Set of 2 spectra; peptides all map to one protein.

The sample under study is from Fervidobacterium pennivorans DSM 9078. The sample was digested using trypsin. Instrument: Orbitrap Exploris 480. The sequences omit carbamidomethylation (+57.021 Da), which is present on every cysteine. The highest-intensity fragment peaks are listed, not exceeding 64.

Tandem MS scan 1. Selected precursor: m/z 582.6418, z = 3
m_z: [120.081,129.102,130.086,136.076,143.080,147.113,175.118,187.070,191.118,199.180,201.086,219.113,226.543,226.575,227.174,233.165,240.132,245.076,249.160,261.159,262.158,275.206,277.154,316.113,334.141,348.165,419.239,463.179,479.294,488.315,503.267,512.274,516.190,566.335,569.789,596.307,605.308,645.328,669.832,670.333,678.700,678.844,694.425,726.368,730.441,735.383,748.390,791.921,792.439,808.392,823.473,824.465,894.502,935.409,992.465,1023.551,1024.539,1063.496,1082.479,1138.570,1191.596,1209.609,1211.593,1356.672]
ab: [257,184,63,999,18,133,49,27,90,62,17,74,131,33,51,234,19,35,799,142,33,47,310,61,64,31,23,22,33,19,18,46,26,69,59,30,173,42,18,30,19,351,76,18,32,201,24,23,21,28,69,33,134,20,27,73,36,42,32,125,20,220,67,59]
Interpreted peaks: y1 +K 147.113, y2 +K 275.206, y4 +GF 479.294, y5 +S 566.335, y6 +K 694.425, y7 +E 823.473, y8 +A 894.502, y9 +E 1023.551, y9++ 512.274, y10 +D 1138.570, y10++ 569.789, y11 +A 1209.609, y11++ 605.308, y12 +F 1356.672, y12++ 678.844, y13++ +I 735.383, y14++ +L 791.921, b2 +YL 277.154, y1-H2O 129.102, y1-NH3 130.086, y9-H2O++ 503.267, y11-H2O 1191.596, y11-H2O++ 596.307, y12-H2O++ 669.832, y12-NH3++ 670.333, y13-H2O++ 726.368, a2 249.160, internal-AD 187.070, internal-FA-CO 191.118, internal-LI-CO 199.180, internal-EA 201.086, internal-FA 219.113, internal-LI 227.174, internal-IF-CO 233.165, internal-DE 245.076, internal-IF 261.159, internal-ADE 316.113, internal-FAD 334.141, internal-FADE 463.179, immonium F 120.081, immonium Y 136.076
Candidate sequences:
- YLIFADEAEKSGFKK | almost certain, 99%

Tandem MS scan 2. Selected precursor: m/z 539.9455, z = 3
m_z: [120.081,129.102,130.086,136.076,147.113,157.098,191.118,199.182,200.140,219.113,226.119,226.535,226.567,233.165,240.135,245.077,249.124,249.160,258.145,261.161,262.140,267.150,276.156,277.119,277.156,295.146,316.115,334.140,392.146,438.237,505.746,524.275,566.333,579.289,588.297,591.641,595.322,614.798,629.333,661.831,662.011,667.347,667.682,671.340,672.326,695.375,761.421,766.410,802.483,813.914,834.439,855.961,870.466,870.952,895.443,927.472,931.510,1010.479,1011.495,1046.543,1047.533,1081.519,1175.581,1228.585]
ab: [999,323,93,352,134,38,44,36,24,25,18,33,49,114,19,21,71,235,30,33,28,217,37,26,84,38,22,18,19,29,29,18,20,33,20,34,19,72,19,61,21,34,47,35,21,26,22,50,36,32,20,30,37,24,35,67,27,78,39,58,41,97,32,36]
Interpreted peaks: y1 +K 147.113, y4 +SGF 438.237, y5 +K 566.333, y6 +E 695.375, y7 +A 766.410, y9 +DE 1010.479, y9++ 505.746, y10 +A 1081.519, y11 +F 1228.585, y11++ 614.798, y12++ +I 671.340, b2 +YL 277.156, y1-H2O 129.102, y1-NH3 130.086, a2 249.160, internal-FA-CO 191.118, internal-FA 219.113, internal-IF-CO 233.165, internal-EK-H2O 240.135, internal-DE 245.077, internal-EK 258.145, internal-IF 261.161, internal-ADE 316.115, internal-FAD 334.140, immonium F 120.081, immonium Y 136.076
Candidate sequences:
- YLIFADEAEKSGFK | almost certain, 99%

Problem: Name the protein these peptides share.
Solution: Rubrerythrin (Ferpe_0520, H9UAW5).

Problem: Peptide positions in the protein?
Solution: YLIFADEAEKSGFK (23-36), YLIFADEAEKSGFKK (23-37).

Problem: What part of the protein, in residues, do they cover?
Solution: That is 15 of 167 residues, so 9%.